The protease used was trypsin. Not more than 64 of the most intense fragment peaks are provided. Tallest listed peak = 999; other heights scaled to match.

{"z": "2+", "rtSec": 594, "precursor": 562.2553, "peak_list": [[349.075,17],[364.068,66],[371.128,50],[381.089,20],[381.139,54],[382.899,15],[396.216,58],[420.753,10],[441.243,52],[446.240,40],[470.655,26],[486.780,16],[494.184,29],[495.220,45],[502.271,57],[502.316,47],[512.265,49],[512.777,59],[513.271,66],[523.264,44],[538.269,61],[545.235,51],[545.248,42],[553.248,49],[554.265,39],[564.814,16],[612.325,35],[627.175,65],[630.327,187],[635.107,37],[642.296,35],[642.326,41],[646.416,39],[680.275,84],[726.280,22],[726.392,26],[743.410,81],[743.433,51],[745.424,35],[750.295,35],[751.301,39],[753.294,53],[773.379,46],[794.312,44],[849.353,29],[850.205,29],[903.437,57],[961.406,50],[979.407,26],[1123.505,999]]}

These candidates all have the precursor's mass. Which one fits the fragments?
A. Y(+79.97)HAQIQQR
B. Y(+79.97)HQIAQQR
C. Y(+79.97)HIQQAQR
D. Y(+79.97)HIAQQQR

C, peptide Y(+79.97)HIQQAQR. Matched b and y ions by option: 2 for A, 3 for B, 6 for C and 4 for D.

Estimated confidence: 0.99
Labelled peaks: 381.09 [b2], 494.18 [b3], 502.27 [y4], 513.27 [p-H3PO4 2+], 553.25 [p-H2O 2+], 630.33 [y5], 726.39 [y6-NH3], 743.41 [y6], 750.30 [b5], 1123.51 [p]